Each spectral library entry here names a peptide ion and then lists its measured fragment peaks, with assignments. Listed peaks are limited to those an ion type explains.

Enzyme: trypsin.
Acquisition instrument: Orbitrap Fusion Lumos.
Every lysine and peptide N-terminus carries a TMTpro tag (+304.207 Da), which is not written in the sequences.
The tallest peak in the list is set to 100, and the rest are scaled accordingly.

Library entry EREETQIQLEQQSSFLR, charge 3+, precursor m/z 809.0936
175.119 33 y(1)
271.175 10 y(2)-NH3
305.215 10 cleaved tag
360.204 7 b(3) 2+
371.192 7 internal-QLE
418.246 6 y(3)-NH3
424.725 16 b(4) 2+
434.256 7 b(1)
466.734 7 b(5)-NH3 2+
475.251 8 b(5) 2+
539.278 64 b(6) 2+
595.821 31 b(7) 2+
596.321 34 b(7) 2+ iso1
609.335 29 y(5)
659.850 100 b(8) 2+
702.380 12 b(3)-NH3
716.391 31 b(9) 2+
737.392 29 y(6)
780.910 33 b(10) 2+
803.419 59 precursor-NH3 3+
865.451 56 y(7)
932.464 9 b(5)-NH3
987.494 14 b(14)-NH3 2+
994.491 53 y(8)
1060.526 19 b(6)-NH3
1077.552 21 b(6)
1107.578 49 y(9)
1217.625 8 y(10)-H2O
1218.612 24 y(10)-NH3
1235.633 37 y(10)
1318.686 11 b(8)
1348.717 10 y(11)
1349.722 15 y(11) iso1
1476.776 5 y(12)
1560.808 6 b(10)
1577.821 12 y(13)
1578.828 14 y(13) iso1
Confidence: 99%

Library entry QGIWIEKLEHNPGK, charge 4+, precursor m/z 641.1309
303.201 15 y(3) 2+
305.214 22 cleaved tag
428.752 9 y(5) 2+
433.273 11 b(1)
451.319 86 y(1)
490.295 12 b(2)
508.341 21 y(2)
575.384 6 a(3)
603.379 35 b(3)
605.394 100 y(3)
719.436 14 y(4)
732.448 23 b(7) 2+
788.990 15 b(8) 2+
789.462 17 b(4)
853.510 37 b(9) 2+
902.543 6 b(5)
922.038 5 b(10) 2+
979.053 4 b(11) 2+
979.559 5 b(11) 2+ iso1
Confidence: 99%

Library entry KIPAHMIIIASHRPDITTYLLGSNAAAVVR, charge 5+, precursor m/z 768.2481
136.075 37 imm. Y
274.187 6 y(2)
305.215 6 cleaved tag
369.261 4 b(1) 2+
373.254 4 y(3)
385.921 31 b(5) 3+
425.803 12 b(2) 2+
429.601 23 b(6) 3+
444.293 17 y(4)
467.296 24 b(7) 3+
504.991 13 b(8) 3+
505.325 15 b(8) 3+ iso1
509.847 25 b(4) 2+
515.329 33 y(5)
578.378 31 b(5) 2+
586.367 29 y(6)
643.899 33 b(6) 2+
756.981 17 b(8) 2+
787.440 23 y(8)
844.461 100 y(9)
868.847 34 b(18) 3+
869.181 65 b(18) 3+ iso1
923.205 22 b(19) 3+
957.545 40 y(10)
1070.627 6 y(11)
1106.596 7 y(21) 2+
1154.613 3 y(22)-NH3 2+
1375.788 5 b(19)-NH3 2+
Confidence: 99%

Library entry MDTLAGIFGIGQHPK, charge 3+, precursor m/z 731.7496
110.071 15 imm. H
120.080 4 imm. F
235.119 2 internal-HP
274.690 3 y(2) 2+
305.214 5 cleaved tag
323.145 3 internal-GQH
343.219 8 y(3) 2+
375.202 2 internal-GIFG
435.759 4 y(5) 2+
436.258 6 b(1)
451.320 13 y(1)
492.303 2 y(6) 2+
520.811 3 y(7) 2+
548.372 100 y(2)
551.282 10 b(2)
594.348 3 y(8) 2+
652.330 11 b(3)
667.422 2 y(3)-H2O
685.431 9 y(3)
726.078 2 precursor-NH3 3+
737.418 3 a(4)
765.413 14 b(4)
796.470 2 y(4)-NH3
836.450 14 b(5)
870.510 10 y(5)
893.471 41 b(6)
978.560 4 a(7)
983.591 1 y(6)
1006.555 20 b(7)
1040.616 5 y(7)
1153.623 6 b(8)
1187.684 5 y(8)
1210.646 9 b(9)
1295.734 1 a(10)
1323.731 3 b(10)
1324.732 4 b(10) iso1
1357.790 1 y(10)
1358.784 2 y(10) iso1
1380.745 2 b(11)
1428.814 1 y(11)
1508.802 2 b(12)
1509.808 3 b(12) iso1
Confidence: 99%

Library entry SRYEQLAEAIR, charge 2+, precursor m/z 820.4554
175.118 18 y(1)
271.175 2 y(2)-NH3
288.203 2 y(2)
305.214 8 cleaved tag
359.240 11 y(3)
392.248 4 b(1)
541.305 2 b(6) 2+
576.821 4 b(7) 2+
641.342 17 b(8) 2+
676.861 17 b(9) 2+
733.402 9 b(10) 2+
800.462 9 y(7)
811.453 18 precursor-H2O 2+
811.945 100 precursor-NH3 2+
840.456 5 b(4)
1092.571 6 y(9)
1253.679 6 a(8)
1281.681 12 b(8)
1352.712 6 b(9)
1437.795 11 a(10)
1465.784 13 b(10)
Confidence: 99%